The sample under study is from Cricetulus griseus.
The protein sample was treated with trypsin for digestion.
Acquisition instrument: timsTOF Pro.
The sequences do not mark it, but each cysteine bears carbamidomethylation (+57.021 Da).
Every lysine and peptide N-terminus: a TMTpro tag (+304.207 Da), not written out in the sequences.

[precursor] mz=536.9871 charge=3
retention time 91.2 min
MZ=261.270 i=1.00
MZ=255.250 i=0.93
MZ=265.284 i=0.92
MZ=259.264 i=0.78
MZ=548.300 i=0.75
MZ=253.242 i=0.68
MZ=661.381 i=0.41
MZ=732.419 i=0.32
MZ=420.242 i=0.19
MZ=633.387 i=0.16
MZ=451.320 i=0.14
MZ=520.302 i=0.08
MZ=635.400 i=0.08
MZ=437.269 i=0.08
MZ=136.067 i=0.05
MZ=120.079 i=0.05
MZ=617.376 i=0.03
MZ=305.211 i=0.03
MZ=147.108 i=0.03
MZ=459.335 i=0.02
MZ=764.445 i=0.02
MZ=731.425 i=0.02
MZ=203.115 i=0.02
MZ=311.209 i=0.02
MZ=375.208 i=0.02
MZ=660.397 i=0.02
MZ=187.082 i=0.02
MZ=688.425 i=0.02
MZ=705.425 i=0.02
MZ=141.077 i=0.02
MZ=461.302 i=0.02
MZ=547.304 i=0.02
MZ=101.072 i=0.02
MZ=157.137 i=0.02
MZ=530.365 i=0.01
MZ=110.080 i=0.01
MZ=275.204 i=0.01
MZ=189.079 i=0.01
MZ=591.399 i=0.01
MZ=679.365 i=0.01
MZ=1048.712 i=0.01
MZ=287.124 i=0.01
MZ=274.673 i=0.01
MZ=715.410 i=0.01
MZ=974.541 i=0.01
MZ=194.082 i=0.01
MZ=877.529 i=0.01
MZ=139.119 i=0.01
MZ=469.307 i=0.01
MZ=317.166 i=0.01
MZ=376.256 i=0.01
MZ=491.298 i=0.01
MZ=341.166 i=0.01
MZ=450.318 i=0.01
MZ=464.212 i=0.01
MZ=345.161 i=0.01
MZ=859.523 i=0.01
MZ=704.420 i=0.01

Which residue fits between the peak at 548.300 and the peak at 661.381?
It works out to 113.081, which fits leucine or isoleucine (L/I) (residue mass 113.084).

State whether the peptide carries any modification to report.
Nope.

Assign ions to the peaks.
451.320 → y1
635.400 → y3
764.445 → y4
877.529 → y5
420.242 → b1
548.300 → b2
661.381 → b3
732.419 → b4
974.541 → b6
859.523 → y5-18
520.302 → a2
633.387 → a3
704.420 → a4
101.072 → imm(Q)
305.211 → whole tag

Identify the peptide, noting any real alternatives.
DQLALESPK
Confidence in the match: near certain, 99%

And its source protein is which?
60S ribosomal protein L18 isoform X2 (Rpl18, A0A9J7JUB5), residues 124 to 132; it is shared, with other genes numbering 9.

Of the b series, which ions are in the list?
b1, b2, b3, b4 and b6.